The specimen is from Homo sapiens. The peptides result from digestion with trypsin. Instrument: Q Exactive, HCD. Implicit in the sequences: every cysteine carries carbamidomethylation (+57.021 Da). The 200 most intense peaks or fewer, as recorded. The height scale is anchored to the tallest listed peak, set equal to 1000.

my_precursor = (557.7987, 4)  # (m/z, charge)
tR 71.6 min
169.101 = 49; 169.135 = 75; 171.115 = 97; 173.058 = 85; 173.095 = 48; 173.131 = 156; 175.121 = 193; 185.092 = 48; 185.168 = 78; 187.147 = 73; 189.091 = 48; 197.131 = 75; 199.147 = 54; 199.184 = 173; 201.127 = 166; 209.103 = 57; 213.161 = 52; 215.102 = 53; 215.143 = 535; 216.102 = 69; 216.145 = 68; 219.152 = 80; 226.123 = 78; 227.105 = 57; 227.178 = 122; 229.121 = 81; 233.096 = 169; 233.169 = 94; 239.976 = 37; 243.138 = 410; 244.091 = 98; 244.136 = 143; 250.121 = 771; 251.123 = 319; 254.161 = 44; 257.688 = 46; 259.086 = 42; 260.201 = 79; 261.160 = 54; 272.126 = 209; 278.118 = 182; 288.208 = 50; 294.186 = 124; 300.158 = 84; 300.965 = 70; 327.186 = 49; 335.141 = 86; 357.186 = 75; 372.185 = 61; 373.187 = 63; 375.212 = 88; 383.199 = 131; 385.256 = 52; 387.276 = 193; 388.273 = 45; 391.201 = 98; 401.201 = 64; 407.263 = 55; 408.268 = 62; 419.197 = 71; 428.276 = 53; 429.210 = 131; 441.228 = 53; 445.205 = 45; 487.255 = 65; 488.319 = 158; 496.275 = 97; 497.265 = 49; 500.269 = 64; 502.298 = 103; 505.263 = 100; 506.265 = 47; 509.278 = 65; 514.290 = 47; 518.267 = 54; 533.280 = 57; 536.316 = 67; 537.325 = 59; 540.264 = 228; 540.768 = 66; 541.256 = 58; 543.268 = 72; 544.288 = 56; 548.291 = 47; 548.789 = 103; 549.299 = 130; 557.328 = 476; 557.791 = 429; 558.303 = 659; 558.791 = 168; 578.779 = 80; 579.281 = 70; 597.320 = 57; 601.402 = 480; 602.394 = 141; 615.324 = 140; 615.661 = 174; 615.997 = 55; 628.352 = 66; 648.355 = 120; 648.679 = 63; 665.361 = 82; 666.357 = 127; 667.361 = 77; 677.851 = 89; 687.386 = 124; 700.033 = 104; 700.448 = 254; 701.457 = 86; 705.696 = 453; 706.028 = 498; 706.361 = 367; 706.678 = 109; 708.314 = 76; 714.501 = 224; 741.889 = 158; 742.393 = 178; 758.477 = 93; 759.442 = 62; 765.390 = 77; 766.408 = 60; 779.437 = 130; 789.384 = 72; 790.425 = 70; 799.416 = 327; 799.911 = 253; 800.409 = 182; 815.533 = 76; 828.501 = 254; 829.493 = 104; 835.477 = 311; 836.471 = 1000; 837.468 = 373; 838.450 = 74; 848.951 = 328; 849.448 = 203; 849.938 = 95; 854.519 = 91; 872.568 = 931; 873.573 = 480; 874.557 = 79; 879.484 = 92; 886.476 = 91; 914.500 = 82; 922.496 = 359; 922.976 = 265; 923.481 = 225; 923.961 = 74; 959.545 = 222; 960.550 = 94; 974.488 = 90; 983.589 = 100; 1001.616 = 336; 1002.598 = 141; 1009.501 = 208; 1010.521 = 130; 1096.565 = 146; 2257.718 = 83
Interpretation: IN[+0.9840]GVFVDKEEHMQVVDLVR (almost certain)
Formula: C98H158N26O31S
Intensity explained: 27%
Bond coverage: 15 of 18
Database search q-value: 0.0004
Measured neutral mass: 2227.166 Da
Order not shown by the fragments: E9-H11, L17-V18
Peak assignments: 706.028 y18(3+) iso1, 705.696 y18(3+), 243.138 y4-17(2+), 706.361 y18(3+) iso2, 922.496 y15(2+), 848.951 y14(2+), 799.416 y13(2+), 700.448 y6, 828.501 y7, 799.911 y13(2+) iso1, 959.545 y8, 272.126 N[+0.9840]GV internal, 849.448 y14(2+) iso1, 387.276 y3, 175.121 y1, 800.409 y13(2+) iso2, 742.393 y12(2+) iso1, 615.661 y15(3+) iso1, 201.127 a2, 741.889 y12(2+), 615.324 y15(3+), 648.355 y16(3+), 502.298 y4, 960.550 y8 iso1, 677.851 y11(2+), 701.457 y6 iso1, 229.121 b2, 543.268 b14(3+), 419.197 N[+0.9840]GVF internal, 533.280 y13(3+), 615.997 y15(3+) iso2